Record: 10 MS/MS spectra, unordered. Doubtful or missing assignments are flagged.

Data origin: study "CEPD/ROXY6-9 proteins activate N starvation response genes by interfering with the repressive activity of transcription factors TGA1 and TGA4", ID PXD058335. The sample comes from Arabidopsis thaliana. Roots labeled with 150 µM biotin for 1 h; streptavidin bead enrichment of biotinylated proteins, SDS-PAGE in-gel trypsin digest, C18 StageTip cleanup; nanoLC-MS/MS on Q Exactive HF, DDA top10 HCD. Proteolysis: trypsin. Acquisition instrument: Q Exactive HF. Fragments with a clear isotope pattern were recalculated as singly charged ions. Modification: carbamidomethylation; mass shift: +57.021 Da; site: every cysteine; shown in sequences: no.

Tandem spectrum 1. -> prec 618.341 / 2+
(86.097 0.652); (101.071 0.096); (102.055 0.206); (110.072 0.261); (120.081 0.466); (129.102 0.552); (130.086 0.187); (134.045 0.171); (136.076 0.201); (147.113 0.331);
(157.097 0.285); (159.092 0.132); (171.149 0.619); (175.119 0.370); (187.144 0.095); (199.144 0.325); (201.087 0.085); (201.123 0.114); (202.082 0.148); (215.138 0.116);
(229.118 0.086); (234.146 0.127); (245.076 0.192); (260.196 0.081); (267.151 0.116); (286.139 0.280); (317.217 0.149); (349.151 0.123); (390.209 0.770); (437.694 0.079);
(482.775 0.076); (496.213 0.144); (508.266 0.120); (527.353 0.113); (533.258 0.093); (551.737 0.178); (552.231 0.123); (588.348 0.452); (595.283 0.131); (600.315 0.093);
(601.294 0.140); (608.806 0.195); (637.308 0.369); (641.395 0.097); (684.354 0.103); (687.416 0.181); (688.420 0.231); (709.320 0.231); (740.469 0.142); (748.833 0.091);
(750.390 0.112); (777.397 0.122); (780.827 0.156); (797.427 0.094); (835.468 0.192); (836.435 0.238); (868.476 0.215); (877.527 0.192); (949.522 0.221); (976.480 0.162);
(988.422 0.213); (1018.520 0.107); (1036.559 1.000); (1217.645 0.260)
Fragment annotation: 147.113 is y1 +K; 260.196 is y2 +I; 317.217 is y3 +G; 527.353 is y5 +PL; 641.395 is y6 +N; 740.469 is y7 +V; 877.527 is y8 +H; 482.775 is y9++ +S; 496.213 is b5; 595.283 is b6 +V; 709.320 is b7 +N; 976.480 is b10 +PLG; 129.102 is y1-H2O; 130.086 is y1-NH3; 86.097 is imm L/I; 110.072 is imm H
Candidate: [Formyl]-VSGSHVNPLGIK (0.80); else VS[Formyl]GSHVNPLGIK (0.05)

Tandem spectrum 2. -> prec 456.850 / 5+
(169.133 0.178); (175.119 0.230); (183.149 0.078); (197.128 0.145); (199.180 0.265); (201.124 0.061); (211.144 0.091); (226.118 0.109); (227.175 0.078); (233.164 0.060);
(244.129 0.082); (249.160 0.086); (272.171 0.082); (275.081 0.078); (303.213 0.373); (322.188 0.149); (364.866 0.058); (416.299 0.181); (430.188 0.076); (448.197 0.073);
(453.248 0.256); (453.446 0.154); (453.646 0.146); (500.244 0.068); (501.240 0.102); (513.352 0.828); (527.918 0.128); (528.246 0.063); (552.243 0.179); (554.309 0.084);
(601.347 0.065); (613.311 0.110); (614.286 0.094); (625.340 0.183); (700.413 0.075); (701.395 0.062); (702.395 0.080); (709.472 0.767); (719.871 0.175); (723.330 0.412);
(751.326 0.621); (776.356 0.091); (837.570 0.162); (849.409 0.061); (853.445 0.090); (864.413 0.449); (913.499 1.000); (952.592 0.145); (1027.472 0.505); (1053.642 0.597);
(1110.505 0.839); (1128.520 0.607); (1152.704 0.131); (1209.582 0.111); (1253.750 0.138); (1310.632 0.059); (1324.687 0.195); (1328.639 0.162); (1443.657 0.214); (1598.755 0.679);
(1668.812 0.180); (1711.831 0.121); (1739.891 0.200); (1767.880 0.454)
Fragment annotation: 175.119 is y1 +R; 303.213 is y2 +K; 416.299 is y3 +I; 513.352 is y4 +P; 709.472 is y6 +PV; 837.570 is y7 +K; 952.592 is y8 +D; 1053.642 is y9 +T; 1152.704 is y10 +V; 1253.750 is y11 +T; 751.326 is b5; 864.413 is b6 +L; 1027.472 is b7 +Y; 1128.520 is b8 +T; 1328.639 is b10 +VT; 1443.657 is b11 +D; 1668.812 is b13 +KP; 1767.880 is b14 +V; 1110.505 is b8-H2O; 1209.582 is b9-H2O; 1310.632 is b10-H2O; 723.330 is a5; 1739.891 is a14; 453.248 is parent-H2O^5; 453.446 is parent-NH3^5; 169.133 is int PV-CO; 183.149 is int PI-CO; 197.128 is int PV; 201.124 is int TV; 211.144 is int PI; 244.129 is int DK; 453.646 is parent-NH3^5 M+1
Candidate: [Formyl]-DRQWHLYTVTDKPVPIKR (0.85)
Calculated mass: 2279.2175 Da

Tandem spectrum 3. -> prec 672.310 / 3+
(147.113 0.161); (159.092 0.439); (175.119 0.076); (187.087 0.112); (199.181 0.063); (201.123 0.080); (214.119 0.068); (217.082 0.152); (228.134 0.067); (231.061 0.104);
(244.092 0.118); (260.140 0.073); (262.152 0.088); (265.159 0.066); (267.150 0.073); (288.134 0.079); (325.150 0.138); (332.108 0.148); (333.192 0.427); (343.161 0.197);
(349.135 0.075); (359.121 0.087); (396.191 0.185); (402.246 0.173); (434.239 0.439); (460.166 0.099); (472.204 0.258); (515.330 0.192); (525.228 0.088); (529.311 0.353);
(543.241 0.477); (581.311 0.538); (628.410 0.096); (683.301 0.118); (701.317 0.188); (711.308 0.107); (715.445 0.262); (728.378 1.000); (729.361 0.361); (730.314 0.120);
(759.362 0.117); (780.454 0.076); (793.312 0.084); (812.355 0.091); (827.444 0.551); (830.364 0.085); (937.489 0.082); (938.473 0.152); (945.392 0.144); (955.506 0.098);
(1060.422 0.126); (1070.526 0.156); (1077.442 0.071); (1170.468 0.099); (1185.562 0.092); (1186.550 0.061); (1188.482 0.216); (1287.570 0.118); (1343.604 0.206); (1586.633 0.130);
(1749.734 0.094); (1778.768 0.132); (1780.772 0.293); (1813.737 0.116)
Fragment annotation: 147.113 is y1 +K; 333.192 is y2 +W; 434.239 is y3 +T; 581.311 is y4 +F; 728.378 is y5 +F; 827.444 is y6 +V; 955.506 is y7 +Q; 1070.526 is y8 +D; 1185.562 is y9 +D; 214.119 is b2 +[Formyl]-GK; 343.161 is b3 +E; 472.204 is b4 +E; 543.241 is b5 +A; 830.364 is b7 +WT; 945.392 is b8 +D; 1060.422 is b9 +D; 1188.482 is b10 +Q; 937.489 is y7-H2O; 938.473 is y7-NH3; 325.150 is b3-H2O; 525.228 is b5-H2O; 711.308 is b6-H2O; 812.355 is b7-H2O; 1170.468 is b10-H2O; 217.082 is int TD; 228.134 is int QV; 231.061 is int DD; 244.092 is int DQ; 260.140 is int WT-CO; 288.134 is int WT; 332.108 is int TDD; 359.121 is int DDQ; 396.191 is int FFT; 460.166 is int TDDQ; 159.092 is imm W
Candidate: [Formyl]-GKEEAWTDDQVFFTWK (0.85)
Calculated mass: 2013.9109 Da

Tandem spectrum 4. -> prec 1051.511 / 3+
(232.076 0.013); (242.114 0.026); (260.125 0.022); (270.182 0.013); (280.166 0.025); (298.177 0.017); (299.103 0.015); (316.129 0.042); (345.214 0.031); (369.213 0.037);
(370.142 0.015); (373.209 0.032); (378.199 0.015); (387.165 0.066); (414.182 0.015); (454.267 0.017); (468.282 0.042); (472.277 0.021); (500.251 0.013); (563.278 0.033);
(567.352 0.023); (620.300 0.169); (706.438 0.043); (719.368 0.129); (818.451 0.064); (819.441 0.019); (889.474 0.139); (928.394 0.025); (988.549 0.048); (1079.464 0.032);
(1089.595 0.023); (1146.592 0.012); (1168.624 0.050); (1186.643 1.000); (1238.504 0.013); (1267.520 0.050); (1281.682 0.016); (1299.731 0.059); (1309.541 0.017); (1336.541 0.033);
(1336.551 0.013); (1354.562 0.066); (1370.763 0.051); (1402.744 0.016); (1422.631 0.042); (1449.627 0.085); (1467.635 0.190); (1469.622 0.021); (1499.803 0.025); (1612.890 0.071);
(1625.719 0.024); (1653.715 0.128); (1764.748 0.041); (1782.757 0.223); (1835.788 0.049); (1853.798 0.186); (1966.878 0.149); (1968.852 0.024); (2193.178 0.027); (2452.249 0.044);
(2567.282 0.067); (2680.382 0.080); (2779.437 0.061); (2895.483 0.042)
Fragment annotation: 378.199 is y4; 563.278 is y6 +GQ; 620.300 is y7 +G; 719.368 is y8 +V; 889.474 is y10 +AV; 988.549 is y11 +V; 1089.595 is y12 +T; 1186.643 is y13 +P; 1299.731 is y14 +L; 1370.763 is y15 +A; 1499.803 is y16 +E; 232.076 is b2 +AC; 1079.464 is b11; 1267.520 is b13 +GM; 1354.562 is b14 +S; 1467.635 is b15 +L; 1653.715 is b16 +W; 1782.757 is b17 +E; 1853.798 is b18 +A; 1966.878 is b19 +L; 1168.624 is y13-H2O; 414.182 is b4-H2O; 1336.541 is b14-H2O; 1449.627 is b15-H2O; 1764.748 is b17-H2O; 1835.788 is b18-H2O; 1625.719 is a16; 270.182 is int VLG; 280.166 is int PTV-H2O; 298.177 is int PTV; 316.129 is int WE; 369.213 is int PTVA; 387.165 is int WEA; 468.282 is int PTVAV; 500.251 is int LWEA; 567.352 is int PTVAVV
Candidate: ACTVLGD[Dehydrated]HGGEGMSLWEALPTVAVVGGQSSGK (0.65); else ACT[Dehydrated]VLGDHGGEGMSLWEALPTVAVVGGQSSGK (0.10); else ACTVLGDHGGE[Dehydrated]GMSLWEALPTVAVVGGQSSGK (0.10)
Source protein: Phragmoplastin DRP1C (DRP1C, Q8LF21); Organism: Arabidopsis thaliana

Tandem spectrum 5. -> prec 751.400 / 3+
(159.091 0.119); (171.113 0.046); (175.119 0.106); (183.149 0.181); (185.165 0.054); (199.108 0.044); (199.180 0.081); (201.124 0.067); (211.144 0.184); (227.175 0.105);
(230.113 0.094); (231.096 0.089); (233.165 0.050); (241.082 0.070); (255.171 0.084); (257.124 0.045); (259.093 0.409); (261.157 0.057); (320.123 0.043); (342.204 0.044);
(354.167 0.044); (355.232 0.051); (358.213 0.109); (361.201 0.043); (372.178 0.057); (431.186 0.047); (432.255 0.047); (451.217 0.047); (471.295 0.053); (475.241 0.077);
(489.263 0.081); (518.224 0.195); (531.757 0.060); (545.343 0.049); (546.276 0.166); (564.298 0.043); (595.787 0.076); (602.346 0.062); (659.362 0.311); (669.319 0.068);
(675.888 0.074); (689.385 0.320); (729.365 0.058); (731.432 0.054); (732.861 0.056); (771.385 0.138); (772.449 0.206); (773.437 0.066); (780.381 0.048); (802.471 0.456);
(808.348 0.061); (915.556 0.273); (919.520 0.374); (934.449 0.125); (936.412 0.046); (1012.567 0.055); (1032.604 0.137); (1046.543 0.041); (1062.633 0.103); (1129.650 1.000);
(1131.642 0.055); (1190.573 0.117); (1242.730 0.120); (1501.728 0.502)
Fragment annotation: 489.263 is y4; 602.346 is y5 +L; 689.385 is y6 +S; 802.471 is y7 +L; 915.556 is y8 +L; 1062.633 is y9 +F; 255.171 is b2 +[Formyl]-LL; 342.204 is b3 +S; 771.385 is b7; 934.449 is b8 +Y; 531.757 is b9++ +Q; 1190.573 is b10 +Q; 595.787 is b10++; 669.319 is b11++ +F; 227.175 is a2
Candidate: [Formyl]-LLSDKDAYQQFLLSLDQVK (0.60); else LLS[Formyl]DKDAYQQFLLSLDQVK (0.25)

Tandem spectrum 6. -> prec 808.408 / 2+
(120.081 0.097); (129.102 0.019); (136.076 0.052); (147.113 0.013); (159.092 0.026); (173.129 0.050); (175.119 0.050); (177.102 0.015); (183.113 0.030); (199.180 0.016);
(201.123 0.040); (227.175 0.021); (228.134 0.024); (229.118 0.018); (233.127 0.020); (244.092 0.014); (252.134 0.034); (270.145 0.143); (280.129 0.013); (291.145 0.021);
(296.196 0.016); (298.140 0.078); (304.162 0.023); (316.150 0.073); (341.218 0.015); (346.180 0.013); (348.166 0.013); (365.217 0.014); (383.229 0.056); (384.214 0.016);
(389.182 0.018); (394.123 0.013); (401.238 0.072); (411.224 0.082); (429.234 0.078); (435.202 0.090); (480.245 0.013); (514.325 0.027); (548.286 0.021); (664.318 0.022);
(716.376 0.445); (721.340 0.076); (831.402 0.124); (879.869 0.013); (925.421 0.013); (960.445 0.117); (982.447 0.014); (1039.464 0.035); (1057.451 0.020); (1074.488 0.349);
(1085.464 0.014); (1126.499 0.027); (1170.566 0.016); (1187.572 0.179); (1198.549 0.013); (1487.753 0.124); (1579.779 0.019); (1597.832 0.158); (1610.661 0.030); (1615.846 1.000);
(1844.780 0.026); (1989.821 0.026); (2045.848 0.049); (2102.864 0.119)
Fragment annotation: 175.119 is y1 +R; 304.162 is y2 +E; 435.202 is y3 +M; 548.286 is y4 +I; 716.376 is y6 +PA; 831.402 is y7 +D; 960.445 is y8 +E; 1074.488 is y9 +N; 1187.572 is y10 +L; 201.123 is b2 +LS; 316.150 is b3 +S[Formyl]; 429.234 is b4 +L; 183.113 is b2-H2O; 298.140 is b3-H2O; 411.224 is b4-H2O; 173.129 is a2; 401.238 is a4; 199.180 is int LL-CO; 227.175 is int LL; 228.134 is int LN; 229.118 is int S[Formyl]L; 244.092 is int NE; 341.218 is int LLN
Candidate: LSS[Formyl]LLNEDPAIMER (0.65); else [Formyl]-LSSLLNEDPAIMER (0.20)

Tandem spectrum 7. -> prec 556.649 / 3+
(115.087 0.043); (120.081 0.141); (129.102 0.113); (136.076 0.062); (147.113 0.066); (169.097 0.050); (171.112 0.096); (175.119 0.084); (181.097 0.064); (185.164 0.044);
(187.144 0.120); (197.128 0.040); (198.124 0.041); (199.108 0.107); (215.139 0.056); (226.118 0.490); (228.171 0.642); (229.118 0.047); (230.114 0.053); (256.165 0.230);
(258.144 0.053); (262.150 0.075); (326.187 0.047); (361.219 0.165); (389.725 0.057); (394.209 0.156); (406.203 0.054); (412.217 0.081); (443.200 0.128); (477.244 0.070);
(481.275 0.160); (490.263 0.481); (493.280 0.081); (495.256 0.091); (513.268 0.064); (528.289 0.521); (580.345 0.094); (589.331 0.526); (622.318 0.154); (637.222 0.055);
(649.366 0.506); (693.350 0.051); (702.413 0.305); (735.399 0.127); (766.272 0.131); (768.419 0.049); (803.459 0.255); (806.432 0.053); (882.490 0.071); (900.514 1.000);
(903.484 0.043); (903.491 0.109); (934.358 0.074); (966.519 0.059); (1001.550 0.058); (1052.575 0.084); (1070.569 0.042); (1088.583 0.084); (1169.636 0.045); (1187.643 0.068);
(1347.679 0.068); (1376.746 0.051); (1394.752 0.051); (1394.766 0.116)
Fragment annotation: 175.119 is y1 +R; 262.150 is y2 +S; 361.219 is y3 +V; 490.263 is y4 +E; 589.331 is y5 +V; 702.413 is y6 +L; 803.459 is y7 +T; 900.514 is y8 +P; 1001.550 is y9 +T; 1088.583 is y10 +S; 1187.643 is y11 +V; 256.165 is b2 +[Formyl]-KV; 481.275 is b4 +PQ; 580.345 is b5 +V; 768.419 is b7 +ST; 966.519 is b9 +PT; 882.490 is y8-H2O; 1070.569 is y10-H2O; 1169.636 is y11-H2O; 1394.766 is y13-H2O; 649.366 is b6-H2O; 129.102 is a1; 228.171 is a2; 171.112 is int TP-CO; 181.097 is int TP-H2O; 187.144 is int TL-CO; 197.128 is int VP; 198.124 is int PQ-CO; 199.108 is int TP; 215.139 is int TL; 226.118 is int PQ; 229.118 is int VE; 412.217 is int PQVS; 513.268 is int PQVST
Candidate: [Formyl]-KVPQVSTPTLVEVSR (0.60); else K[Formyl]VPQVSTPTLVEVSR (0.10)

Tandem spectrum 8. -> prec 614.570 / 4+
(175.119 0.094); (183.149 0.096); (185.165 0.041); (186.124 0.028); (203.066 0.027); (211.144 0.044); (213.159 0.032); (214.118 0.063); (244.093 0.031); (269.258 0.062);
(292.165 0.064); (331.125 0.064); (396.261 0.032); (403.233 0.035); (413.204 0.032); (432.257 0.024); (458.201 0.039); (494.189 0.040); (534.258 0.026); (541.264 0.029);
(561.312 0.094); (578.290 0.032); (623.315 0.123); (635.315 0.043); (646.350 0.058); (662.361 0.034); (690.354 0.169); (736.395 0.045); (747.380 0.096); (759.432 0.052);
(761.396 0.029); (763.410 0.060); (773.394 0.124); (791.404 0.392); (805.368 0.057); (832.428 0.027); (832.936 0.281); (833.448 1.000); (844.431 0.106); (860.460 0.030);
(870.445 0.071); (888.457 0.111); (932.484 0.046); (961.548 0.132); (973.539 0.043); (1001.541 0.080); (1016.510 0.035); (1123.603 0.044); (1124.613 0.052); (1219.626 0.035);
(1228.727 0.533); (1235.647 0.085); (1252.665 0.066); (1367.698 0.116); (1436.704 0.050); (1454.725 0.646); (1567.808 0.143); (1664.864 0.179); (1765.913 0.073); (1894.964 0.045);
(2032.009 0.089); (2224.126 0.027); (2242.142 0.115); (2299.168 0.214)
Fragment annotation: 175.119 is y1 +R; 403.233 is y3 +LD; 623.315 is y5 +GY; 736.395 is y6 +L; 833.448 is y7 +P; 961.548 is y8 +K; 1124.613 is y9 +Y; 1252.665 is y10 +Q; 1367.698 is y11 +D; 1454.725 is y12 +S; 1567.808 is y13 +I; 1664.864 is y14 +P; 832.936 is y14++; 1765.913 is y15 +T; 1894.964 is y16 +E; 2032.009 is y17 +H; 1016.510 is y17++; 2242.142 is y19 +PL; 2299.168 is y20 +G; 214.118 is b2 +[Formyl]-KG; 561.312 is b5 +PLH; 690.354 is b6 +E; 791.404 is b7 +T; 888.457 is b8 +P; 1001.541 is b9 +I; 1235.647 is y10-NH3; 1436.704 is y12-H2O; 2224.126 is y19-H2O; 773.394 is b7-H2O; 870.445 is b8-H2O; 186.124 is a2; 662.361 is a6; 763.410 is a7; 860.460 is a8; 973.539 is a9; 183.149 is int PL-CO; 203.066 is int SD; 211.144 is int PL; 244.093 is int DQ; 292.165 is int YK; 331.125 is int SDQ; 396.261 is int KPLG; 413.204 is int PISD; 494.189 is int SDQY; 541.264 is int PISDQ; 578.290 is int PLHET
Candidate: [Formyl]-KGPLHETPISDQYKPLGYLDR (0.75); else K[Formyl]GPLHETPISDQYKPLGYLDR (0.10)

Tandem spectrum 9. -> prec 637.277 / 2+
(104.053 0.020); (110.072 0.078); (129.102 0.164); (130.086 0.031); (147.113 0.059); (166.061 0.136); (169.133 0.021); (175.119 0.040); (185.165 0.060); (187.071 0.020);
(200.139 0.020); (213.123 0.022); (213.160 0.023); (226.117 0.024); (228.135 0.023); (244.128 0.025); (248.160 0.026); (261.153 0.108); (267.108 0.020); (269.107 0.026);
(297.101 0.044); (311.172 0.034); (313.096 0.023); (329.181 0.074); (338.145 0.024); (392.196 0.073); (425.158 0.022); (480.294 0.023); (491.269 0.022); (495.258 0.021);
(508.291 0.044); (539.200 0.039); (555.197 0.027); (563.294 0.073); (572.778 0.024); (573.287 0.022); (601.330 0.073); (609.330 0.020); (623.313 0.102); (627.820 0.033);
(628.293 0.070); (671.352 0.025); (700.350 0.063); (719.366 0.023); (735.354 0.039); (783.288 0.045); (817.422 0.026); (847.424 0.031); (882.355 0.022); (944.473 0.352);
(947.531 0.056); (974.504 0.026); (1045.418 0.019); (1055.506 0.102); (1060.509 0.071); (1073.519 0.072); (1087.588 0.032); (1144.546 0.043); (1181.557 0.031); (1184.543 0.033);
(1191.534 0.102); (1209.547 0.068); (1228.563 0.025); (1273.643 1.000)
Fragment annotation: 147.113 is y1 +K; 261.153 is y2 +N; 392.196 is y3 +M; 491.269 is y4 +V; 735.354 is y6 +PM[Oxidation]; 166.061 is b1 +[Formyl]-H; 297.101 is b2 +M; 425.158 is b3 +Q; 539.200 is b4 +N; 783.288 is b6 +PM[Oxidation]; 882.355 is b7 +V; 129.102 is y1-H2O; 130.086 is y1-NH3; 244.128 is y2-NH3; 671.352 is y6-CH4SO; 269.107 is a2; 104.053 is imm M; 110.072 is imm H
Candidate: [Formyl]-HMQNPM[Oxidation]VMNK (0.85)
Calculated mass: 1272.5413 Da

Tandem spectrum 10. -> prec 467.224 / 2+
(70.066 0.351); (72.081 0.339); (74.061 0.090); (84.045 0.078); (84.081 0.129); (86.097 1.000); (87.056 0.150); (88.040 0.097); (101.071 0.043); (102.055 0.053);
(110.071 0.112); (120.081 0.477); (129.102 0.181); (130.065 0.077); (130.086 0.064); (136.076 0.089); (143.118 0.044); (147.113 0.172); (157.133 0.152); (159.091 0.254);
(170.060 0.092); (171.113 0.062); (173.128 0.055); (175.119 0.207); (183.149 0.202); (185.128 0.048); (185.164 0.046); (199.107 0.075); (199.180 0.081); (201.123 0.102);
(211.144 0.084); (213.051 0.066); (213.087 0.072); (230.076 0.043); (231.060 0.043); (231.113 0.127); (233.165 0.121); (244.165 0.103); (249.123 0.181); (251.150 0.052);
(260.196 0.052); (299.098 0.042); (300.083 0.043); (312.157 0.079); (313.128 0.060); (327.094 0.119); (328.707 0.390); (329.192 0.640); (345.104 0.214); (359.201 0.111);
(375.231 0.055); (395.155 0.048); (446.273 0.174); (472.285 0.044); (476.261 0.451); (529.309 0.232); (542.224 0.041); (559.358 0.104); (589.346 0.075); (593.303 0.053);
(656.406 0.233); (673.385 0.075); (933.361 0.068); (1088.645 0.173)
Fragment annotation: 175.119 is y1 +R; 329.192 is y3 +PG; 476.261 is y4 +F; 589.346 is y5 +L; 231.060 is b2 +[Formyl]-SD; 345.104 is b3 +N; 213.051 is b2-H2O; 327.094 is b3-H2O; 88.040 is a1; 70.066 is imm P; 86.097 is imm L/I; 87.056 is imm N; 120.081 is imm F
Candidate: [Formyl]-SDNLFPGR (0.60); else S[Formyl]DNLFPGR (0.25)